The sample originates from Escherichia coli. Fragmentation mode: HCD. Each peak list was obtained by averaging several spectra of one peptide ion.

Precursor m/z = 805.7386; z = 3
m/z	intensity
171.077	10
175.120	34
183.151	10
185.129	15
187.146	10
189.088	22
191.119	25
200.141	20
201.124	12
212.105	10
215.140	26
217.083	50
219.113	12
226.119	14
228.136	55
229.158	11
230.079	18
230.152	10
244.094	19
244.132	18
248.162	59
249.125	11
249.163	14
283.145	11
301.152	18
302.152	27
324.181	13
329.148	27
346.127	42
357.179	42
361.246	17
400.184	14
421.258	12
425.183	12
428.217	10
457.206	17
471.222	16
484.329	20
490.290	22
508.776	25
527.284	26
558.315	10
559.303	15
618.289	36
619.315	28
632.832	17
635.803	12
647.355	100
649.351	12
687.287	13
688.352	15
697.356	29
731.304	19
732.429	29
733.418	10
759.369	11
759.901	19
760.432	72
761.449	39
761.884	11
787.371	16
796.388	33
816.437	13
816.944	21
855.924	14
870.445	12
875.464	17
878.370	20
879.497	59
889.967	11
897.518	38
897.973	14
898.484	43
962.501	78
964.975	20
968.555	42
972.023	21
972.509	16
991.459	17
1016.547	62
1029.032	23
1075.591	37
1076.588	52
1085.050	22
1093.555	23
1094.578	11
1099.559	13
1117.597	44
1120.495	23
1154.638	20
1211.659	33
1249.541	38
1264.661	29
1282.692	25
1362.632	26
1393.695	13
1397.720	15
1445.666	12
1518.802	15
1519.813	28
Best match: AIEN[+45.9877]FYISNNKISDIPEFVR
Probability: 99%
Other candidates: none
PTMs: methylthio (MMTS) blocking on N4
Calculated monoisotopic mass: 2414.1940 Da
Bonds covered: 10 of 19
Protein match: Aspartate ammonia-lyase (aspA, P0AC38)
Position in protein: 30-49
Order not shown by the fragments: A1-I2, E3-F5, Y6-I7, S8-K11, P16-E17, F18-V19
Explained peaks: y_1 at 175.12 | y_3 at 421.26 | y_5 at 647.36 | y_5²⁺ at 324.18 | y_6 at 760.43 | y_7 at 875.46 | y_8 at 962.50 | y_9 at 1075.59 | y_13 at 1518.80 | y_13²⁺ at 759.90 | y_15²⁺ at 897.97 | b_2 at 185.13 | b_13-H2O²⁺ at 761.88 | y_13 iso1 at 1519.81